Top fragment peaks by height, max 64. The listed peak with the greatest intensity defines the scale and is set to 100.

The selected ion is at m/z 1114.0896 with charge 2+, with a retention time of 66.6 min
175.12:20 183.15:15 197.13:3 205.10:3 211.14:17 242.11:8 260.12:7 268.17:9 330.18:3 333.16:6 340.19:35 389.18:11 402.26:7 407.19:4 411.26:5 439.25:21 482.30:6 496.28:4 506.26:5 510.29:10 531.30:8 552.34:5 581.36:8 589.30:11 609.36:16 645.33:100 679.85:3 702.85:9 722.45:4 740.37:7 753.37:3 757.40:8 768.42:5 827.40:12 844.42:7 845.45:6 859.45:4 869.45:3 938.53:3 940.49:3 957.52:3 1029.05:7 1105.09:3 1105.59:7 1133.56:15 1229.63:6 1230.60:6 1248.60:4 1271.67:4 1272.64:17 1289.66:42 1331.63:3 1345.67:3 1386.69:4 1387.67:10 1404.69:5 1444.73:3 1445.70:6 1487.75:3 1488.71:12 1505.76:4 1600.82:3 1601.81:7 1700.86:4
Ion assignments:
| m/z | ion |
|---|---|
| 175.12 | y(1) |
| 183.15 | int(LP-28) |
| 205.10 | int(GF) |
| 211.14 | int(LP) |
| 268.17 | b(3) |
| 333.16 | int(GFQ) |
| 340.19 | int(PLE) |
| 402.26 | y(3) |
| 439.25 | int(PLEV) |
| 482.30 | a(5) |
| 510.29 | b(5) |
| 531.30 | y(4) |
| 552.34 | int(PLEVI) |
| 581.36 | a(6) |
| 609.36 | b(6) |
| 645.33 | y(11)^2+ |
| 702.85 | y(12)^2+ |
| 722.45 | b(7) |
| 740.37 | y(6)-17 |
| 753.37 | y(13)^2+ |
| 757.40 | y(6) |
| 827.40 | y(7)-17 |
| 844.42 | y(7) |
| 859.45 | y(15)^2+ |
| 938.53 | b(9) |
| 940.49 | y(8)-17 |
| 957.52 | y(8) |
| 1029.05 | y(18)^2+ |
| 1105.09 | precursor-18^2+ |
| 1105.59 | precursor-17^2+ |
| 1271.67 | y(11)-18 |
| 1272.64 | y(11)-17 |
| 1289.66 | y(11) |
| 1386.69 | y(12)-18 |
| 1387.67 | y(12)-17 |
| 1404.69 | y(12) |
| 1487.75 | y(13)-18 |
| 1488.71 | y(13)-17 |
| 1600.82 | y(14)-18 |
| 1601.81 | y(14)-17 |
| 1700.86 | y(15)-17 |
Proposed peptides: {"GLPLEVITN[Deamidated]GFQISPEEARR": "99%"}
Mods: deamidation on N9 | Chemical formula: C98H159N27O32 | Precursor error: +0.1 ppm | Share of listed intensity explained: 79% | Cleavages seen: 13 of 19 | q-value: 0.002 | Observed mass: 2226.165 Da | Residues the ladder does not order: G1-L2, L4-E5, G10-Q12, P15-E16, A18-R19

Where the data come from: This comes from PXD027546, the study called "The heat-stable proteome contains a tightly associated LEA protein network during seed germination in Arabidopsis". Sampled organism(s): Arabidopsis thaliana. Experimental condition: strain: Col-0; genotype: wild type; extract: heat-stable protein fraction. Peptides were generated by digestion with trypsin. Tandem mass spectra were obtained on Q Exactive HF by means of HCD fragmentation.